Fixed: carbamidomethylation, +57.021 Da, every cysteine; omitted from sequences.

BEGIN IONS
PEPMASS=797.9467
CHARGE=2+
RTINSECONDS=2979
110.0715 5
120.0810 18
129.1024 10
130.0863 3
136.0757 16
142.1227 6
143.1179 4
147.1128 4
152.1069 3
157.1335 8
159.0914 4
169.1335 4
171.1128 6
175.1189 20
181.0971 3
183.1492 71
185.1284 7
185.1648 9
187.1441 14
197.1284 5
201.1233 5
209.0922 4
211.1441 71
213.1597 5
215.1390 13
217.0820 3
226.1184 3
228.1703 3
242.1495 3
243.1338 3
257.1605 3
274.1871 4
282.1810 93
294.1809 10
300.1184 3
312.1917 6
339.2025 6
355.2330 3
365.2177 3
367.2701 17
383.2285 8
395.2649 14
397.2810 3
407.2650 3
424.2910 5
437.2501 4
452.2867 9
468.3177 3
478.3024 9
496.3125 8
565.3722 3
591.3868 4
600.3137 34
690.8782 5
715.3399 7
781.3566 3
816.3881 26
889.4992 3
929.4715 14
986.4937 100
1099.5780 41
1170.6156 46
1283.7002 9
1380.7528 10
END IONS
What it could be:
1. LTPLAIGITDYYVR (0.99)
Modifications: none
Chemical formula: C75H119N17O21
Mass error: +1.4 ppm
Share of listed intensity explained: 84%
Source protein: Chromosome partition protein MukF (mukF, B6ERZ9)
Location: 108-121
Organism: Aliivibrio salmonicida
Precursor neutral mass: 1593.879 Da
Assignments:
986.4937,y8
282.1810,internal PLA
183.1492,internal PL-CO
211.1441,internal PL
1170.6156,y10
1099.5780,y9
600.3137,y4
816.3881,y6
175.1189,y1
136.0757,imm(Y)
929.4715,y7
395.2649,internal PLAI
187.1441,a2
215.1390,b2
1380.7528,y12
294.1809,b3-H2O
478.3024,b5-H2O
1283.7002,y11
452.2867,internal PLAIG
496.3125,b5
157.1335,internal LA-CO
383.2285,internal TPLA
715.3399,y5
185.1284,internal LA
312.1917,b3
171.1128,internal IG
197.1284,b2-H2O
690.8782,y12 2+
274.1871,y2
591.3868,b6-H2O
437.2501,y3
143.1179,internal IG-CO
565.3722,internal PLAIGI
217.0820,internal TD
242.1495,internal AIG
407.2650,b4-H2O
257.1605,y2-NH3
355.2330,internal LAIG
468.3177,a5

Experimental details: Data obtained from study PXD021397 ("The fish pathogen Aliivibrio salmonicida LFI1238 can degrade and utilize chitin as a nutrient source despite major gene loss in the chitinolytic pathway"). This sample is of Aliivibrio salmonicida LFI1238 origin. The sample: strain: LFI1238; medium: minimal medium with 1% beta-chitin as sole carbon source; time: mid-exponential phase. Enzyme: trypsin. The peptide ions were fragmented by HCD; the mass spectrometer was Q Exactive.